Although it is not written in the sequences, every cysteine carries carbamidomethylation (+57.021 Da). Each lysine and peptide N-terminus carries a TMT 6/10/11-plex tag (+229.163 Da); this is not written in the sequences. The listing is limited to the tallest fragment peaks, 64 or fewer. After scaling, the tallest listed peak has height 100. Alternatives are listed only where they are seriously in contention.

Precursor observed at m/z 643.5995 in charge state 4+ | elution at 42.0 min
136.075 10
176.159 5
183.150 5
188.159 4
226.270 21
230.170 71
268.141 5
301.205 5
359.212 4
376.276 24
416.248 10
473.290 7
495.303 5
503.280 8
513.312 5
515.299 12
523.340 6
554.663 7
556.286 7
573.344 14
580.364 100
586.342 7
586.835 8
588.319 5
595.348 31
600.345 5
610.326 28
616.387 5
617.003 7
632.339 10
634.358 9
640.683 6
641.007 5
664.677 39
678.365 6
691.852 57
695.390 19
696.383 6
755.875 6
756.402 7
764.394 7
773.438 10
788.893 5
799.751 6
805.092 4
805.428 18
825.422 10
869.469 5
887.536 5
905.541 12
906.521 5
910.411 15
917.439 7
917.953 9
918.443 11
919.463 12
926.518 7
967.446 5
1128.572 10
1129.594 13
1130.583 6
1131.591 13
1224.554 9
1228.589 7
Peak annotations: 376.276 y1 +K | 523.340 y2 +F | 580.364 y3 +G | 695.390 y4 +N[Deamidated] | 595.348 y8++ | 554.663 y10+++ +KD | 416.248 b1 +W | 503.280 b2 +S | 910.411 b5 +YED | 691.852 b7++ +KD | 755.875 b8++ +Q | 556.286 b9+++ +R | 664.677 b12+++ +PLN[Deamidated] | 678.365 y4-NH3 | 586.835 y8-NH3++ | 825.422 b9-NH3++ | 473.290 int(DK) | 495.303 int(QRPL) | 588.319 int(DKD) | 136.075 immonium Y | 230.170 whole tag
Best hit: WSYEDKDQRPLN[Deamidated]GFK
Chance of being right: 99%
Elemental formula: C109[13C]12H182N25[15N]3O33; Cleavages seen: 10 of 14; Organism: Homo sapiens; Observed mass: 2570.369 Da

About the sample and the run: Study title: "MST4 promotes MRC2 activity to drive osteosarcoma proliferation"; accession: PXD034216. Taxonomy: Homo sapiens. Protein cleavage by trypsin. Which instrument and fragmentation? Orbitrap Fusion and HCD.